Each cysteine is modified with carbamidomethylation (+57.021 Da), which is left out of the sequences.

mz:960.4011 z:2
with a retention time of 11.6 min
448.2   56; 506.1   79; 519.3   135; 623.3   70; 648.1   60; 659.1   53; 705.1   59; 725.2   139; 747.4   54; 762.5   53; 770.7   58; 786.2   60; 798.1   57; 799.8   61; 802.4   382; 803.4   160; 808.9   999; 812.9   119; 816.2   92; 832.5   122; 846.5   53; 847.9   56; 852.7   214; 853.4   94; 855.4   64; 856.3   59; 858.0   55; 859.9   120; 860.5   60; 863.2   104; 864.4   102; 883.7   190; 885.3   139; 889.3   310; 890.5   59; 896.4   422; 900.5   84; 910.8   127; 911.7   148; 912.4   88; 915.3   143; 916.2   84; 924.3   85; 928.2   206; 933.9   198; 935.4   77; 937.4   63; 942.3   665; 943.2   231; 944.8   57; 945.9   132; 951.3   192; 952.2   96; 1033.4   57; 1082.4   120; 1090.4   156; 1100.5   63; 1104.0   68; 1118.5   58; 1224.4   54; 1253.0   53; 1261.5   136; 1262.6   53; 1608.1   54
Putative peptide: ESSPGGGSGGGGGSSPGEADTGR [0.99]
Mods: none | Calculated monoisotopic mass: 1918.7889 Da | Bonds covered: 10 of 22 | Termini: one end was not made by the enzyme | Order not fixed by the main ion series: E1-S2, P4-S8, G13-S14, G17-E18, D20-R23
Peak annotations:
448.2  y4
519.3  y5
705.1  y7
802.4  y8
889.3  y9
1033.4  y11
1090.4  y12
1261.5  y15
808.9  y20^2
852.7  y21^2
659.1  b8
1118.5  b15
1100.5  b15-18
951.3  parent-18^2
803.4  y8+i
1262.6  y15+i

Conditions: Conditions of this sample: run type: standard; material: synthetic tryptic peptide pool. MS/MS on Orbitrap Fusion ETD, fragmentation by CID. Low-resolution MS/MS; allow 0.5 m/z on fragment masses. Material: synthetic peptides.